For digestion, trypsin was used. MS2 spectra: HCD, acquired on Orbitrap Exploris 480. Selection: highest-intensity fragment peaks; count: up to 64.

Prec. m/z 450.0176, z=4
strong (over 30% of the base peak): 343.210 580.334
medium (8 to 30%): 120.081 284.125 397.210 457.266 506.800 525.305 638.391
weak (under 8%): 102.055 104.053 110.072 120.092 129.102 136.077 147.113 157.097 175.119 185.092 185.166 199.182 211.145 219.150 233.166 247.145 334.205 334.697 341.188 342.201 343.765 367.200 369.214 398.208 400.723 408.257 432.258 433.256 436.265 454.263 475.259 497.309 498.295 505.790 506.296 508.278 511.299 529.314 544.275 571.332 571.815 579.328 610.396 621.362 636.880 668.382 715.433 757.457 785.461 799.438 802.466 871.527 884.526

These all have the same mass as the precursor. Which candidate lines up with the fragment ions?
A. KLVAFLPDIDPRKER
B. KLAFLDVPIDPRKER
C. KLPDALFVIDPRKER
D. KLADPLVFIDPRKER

Pick C, KLPDALFVIDPRKER.

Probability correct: 99%
Fragment assignments: y1 +R (175.12) | y3 +KE (432.26) | y5(2+) +PR (343.21) | y6(2+) +D (400.72) | y7(2+) +I (457.27) | y8(2+) +V (506.80) | y9(2+) +F (580.33) | y10(2+) +L (636.88) | b4 (454.26) | b5 +A (525.31) | b6 +L (638.39) | b7 +F (785.46) | b8 +V (884.53) | y4-17 (571.33) | y5-17 (668.38) | y5-18(2+) (334.21) | y5-17(2+) (334.70) | b5-17 (508.28) | b6-17 (621.36) | a5 (497.31) | a6 (610.40) | internal LP (211.15) | internal FV-28 (219.15) | internal FV (247.15) | internal PDA (284.13) | internal LPDA (397.21) | internal FVID (475.26) | internal PRKE (511.30) | internal PDALF (544.28) | E immonium (102.06) | F immonium (120.08)